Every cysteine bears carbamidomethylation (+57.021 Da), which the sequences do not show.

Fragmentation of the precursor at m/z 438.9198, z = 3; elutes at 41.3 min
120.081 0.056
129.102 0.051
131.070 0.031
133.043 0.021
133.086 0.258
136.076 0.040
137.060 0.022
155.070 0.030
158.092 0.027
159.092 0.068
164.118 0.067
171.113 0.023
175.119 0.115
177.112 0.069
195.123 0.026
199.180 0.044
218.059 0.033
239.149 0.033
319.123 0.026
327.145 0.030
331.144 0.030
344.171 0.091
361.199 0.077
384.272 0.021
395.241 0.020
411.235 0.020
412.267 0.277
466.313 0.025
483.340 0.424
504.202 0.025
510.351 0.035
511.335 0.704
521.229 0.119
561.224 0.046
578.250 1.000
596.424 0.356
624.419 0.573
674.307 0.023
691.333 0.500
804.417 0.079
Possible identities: {"RVVGVLLGCWR": "secure"}
Mass error: -1.1 ppm
Cleavages seen: 7 of 10
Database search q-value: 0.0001
Source protein: 26S proteasome non-ATPase regulatory subunit 7 (Rpn8, P26270)
Position in protein: 36-46
Species: Drosophila melanogaster
Neutral mass: 1313.738 Da
Annotation: {"b2-NH3²⁺": 120.081, "imm(C(cam))": 133.043, "y1-NH3": 158.092, "imm(W)": 159.092, "internal LG": 171.113, "y1": 175.119, "internal GC": 218.059, "b2-NH3": 239.149, "internal LGC": 331.144, "y2-NH3": 344.171, "y2": 361.199, "a4": 384.272, "b4-NH3": 395.241, "b4": 412.267, "a5": 483.340, "y3-NH3": 504.202, "b5": 511.335, "y3": 521.229, "y4-NH3": 561.224, "y4": 578.250, "a6": 596.424, "b6": 624.419, "y5-NH3": 674.307, "y5": 691.333, "y6": 804.417}

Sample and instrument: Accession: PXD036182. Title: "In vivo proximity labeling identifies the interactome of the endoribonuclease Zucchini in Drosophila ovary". The sample is from Drosophila melanogaster. Sample details: material: ovary; genotype: transgenic Zucchini-TurboID; treatment: bait: Zucchini-TurboID; extract: streptavidin-enriched biotinylated peptides. The digestion used trypsin. The spectra come from Orbitrap Eclipse, and fragmentation was by HCD.